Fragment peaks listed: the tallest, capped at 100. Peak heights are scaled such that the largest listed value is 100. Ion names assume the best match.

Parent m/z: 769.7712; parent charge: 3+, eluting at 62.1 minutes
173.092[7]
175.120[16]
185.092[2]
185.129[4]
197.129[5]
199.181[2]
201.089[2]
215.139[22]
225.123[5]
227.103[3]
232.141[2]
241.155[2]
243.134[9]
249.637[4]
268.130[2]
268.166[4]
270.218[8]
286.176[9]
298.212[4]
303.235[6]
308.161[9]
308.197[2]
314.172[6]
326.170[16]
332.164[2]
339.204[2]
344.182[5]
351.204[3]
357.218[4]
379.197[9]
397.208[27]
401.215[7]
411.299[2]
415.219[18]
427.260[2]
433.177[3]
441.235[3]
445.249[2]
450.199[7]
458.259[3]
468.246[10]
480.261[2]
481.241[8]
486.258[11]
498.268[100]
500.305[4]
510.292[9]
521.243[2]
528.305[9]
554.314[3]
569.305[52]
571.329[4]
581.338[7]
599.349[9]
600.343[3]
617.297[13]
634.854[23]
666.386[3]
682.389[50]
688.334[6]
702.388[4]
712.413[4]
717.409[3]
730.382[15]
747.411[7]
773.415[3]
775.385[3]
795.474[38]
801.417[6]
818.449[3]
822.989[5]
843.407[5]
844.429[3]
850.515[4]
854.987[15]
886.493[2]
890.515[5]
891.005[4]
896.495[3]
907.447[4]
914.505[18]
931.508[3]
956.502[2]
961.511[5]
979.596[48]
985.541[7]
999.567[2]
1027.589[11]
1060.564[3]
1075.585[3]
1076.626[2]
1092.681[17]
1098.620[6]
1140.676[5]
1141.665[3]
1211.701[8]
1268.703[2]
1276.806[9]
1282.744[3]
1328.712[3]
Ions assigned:
  175.120 y1 +R
  401.215 y3 +PE
  498.268 y4 +P
  249.637 y4++
  569.305 y5 +A
  682.389 y6 +I
  795.474 y7 +I
  979.596 y8 +K[+56.0262]
  1092.681 y9 +I
  1276.806 y10 +K[+56.0262]
  854.987 y14++
  890.515 y15++ +A
  243.134 b2 +EI
  344.182 b3 +T
  415.219 b4 +A
  528.305 b5 +L
  1328.712 b12
  480.261 y4-H2O
  481.241 y4-NH3
  822.989 y14-CH4SO++
  225.123 b2-H2O
  326.170 b3-H2O
  397.208 b4-H2O
  510.292 b5-H2O
  215.139 a2
  500.305 a5
  173.092 int. TA
  185.092 int. PS
  185.129 int. AL
  227.103 int. PE
  268.166 int. ITA-H2O
  270.218 int. K[+56.0262]I-CO
  286.176 int. ITA
  298.212 int. K[+56.0262]I
  332.164 int. M[+15.9949]K[+56.0262]
  411.299 int. IK[+56.0262]I
  433.177 int. PSTM[+15.9949]
  445.249 int. M[+15.9949]K[+56.0262]I
  617.297 int. PSTM[+15.9949]K[+56.0262]
  730.382 int. PSTM[+15.9949]K[+56.0262]I
Hits: {"EITALAPSTM[+15.9949]K[+56.0262]IK[+56.0262]IIAPPER": "very likely, 90%"}
Theoretical neutral mass: 2306.2920 Da; Matched intensity: 66%; Cleavages seen: 14 of 19; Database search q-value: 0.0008

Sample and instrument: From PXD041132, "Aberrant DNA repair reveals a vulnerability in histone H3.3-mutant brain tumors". The specimen is from Homo sapiens. The study asks how pediatric glioma histone H3.3 mutations (K27M, G34R, G34V) affect histone modifications alongside aberrant DNA repair. U2OS cells expressing SNAP-tagged wild-type or mutant H3.3 were extracted, and histone bands were profiled for post-translational modifications by label-free LC-MS/MS, with solvent blanks included. Sample details: strain: U2OS; material: cells (histone gel bands from total extract). For digestion, trypsin was used. Run on Q Exactive HF, fragmented with HCD.